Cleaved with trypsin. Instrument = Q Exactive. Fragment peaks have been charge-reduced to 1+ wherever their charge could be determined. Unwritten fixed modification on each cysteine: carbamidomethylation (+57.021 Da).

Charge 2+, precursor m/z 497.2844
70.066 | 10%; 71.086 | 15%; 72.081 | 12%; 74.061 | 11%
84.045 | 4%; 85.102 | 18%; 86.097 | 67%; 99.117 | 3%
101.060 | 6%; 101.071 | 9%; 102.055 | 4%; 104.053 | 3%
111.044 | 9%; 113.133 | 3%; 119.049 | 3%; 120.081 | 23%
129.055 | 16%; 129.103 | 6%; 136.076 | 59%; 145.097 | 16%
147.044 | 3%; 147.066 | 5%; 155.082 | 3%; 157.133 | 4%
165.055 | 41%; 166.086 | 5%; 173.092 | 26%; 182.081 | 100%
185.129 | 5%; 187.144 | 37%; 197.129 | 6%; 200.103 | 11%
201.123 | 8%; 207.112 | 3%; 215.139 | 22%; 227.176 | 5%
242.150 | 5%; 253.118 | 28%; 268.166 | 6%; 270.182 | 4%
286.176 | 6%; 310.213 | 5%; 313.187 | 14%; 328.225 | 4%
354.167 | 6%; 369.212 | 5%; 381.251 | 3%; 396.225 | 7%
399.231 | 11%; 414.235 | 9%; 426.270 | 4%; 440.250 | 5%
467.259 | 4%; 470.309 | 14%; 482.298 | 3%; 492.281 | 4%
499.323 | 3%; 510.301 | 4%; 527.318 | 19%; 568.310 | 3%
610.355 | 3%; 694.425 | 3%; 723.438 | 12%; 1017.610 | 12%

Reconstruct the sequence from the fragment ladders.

The neutral mass is 992.554 Da for the 2+ precursor at m/z 497.2844.

y ladder as read from the C-terminus, with water plus a proton (19.018) as the base:
y1 182.081: +163.063 = Y
y2 253.118: +71.037 = A
y3 354.167: +101.049 = T
Step from the last y ion to MH+: 639.39 = a stretch that the mass alone does not identify

b series, N-terminal residue first, counted from a proton (1.007):
b2 215.139: +214.132 = a gap that could be L/I + T
b3 286.176: +71.037 = A
b4 414.235: +128.059 = Q
b5 527.318: +113.083 = L/I

b 527.318 plus y 354.167 differs from the neutral mass plus two protons by 113.08 = L/I

Combined: <gap 214.132>AQLLTAY. These steps give only the mass of each gap. Read L as L or I.

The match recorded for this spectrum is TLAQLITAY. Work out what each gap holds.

- TL: calculated 214.132, observed 214.132
The peptide's calculated mass is 992.554 Da.

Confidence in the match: high
Fragment ions: a(1)+ at 74.061; imm. Q-NH3 at 84.045; imm. L/I at 86.097; imm. Q at 101.071; imm. Y at 136.076; int. TA-CO at 145.097; int. TA-H2O at 155.082; int. LA-CO at 157.133; int. TA at 173.092; y(1)+ at 182.081; int. LA at 185.129; a(2)+ at 187.144; b(2)-H2O+ at 197.129; int. AQ at 200.103; b(2)+ at 215.139; int. LI at 227.176; int. QL at 242.150; y(2)+ at 253.118; b(3)-H2O+ at 268.166; b(3)+ at 286.176; int. LIT-H2O at 310.213; int. LAQ at 313.187; int. LIT at 328.225; y(3)+ at 354.167; b(4)-H2O+ at 396.225; b(4)+ at 414.235; int. LAQL at 426.270; a(5)+ at 499.323; b(5)+ at 527.318; b(7)-H2O+ at 723.438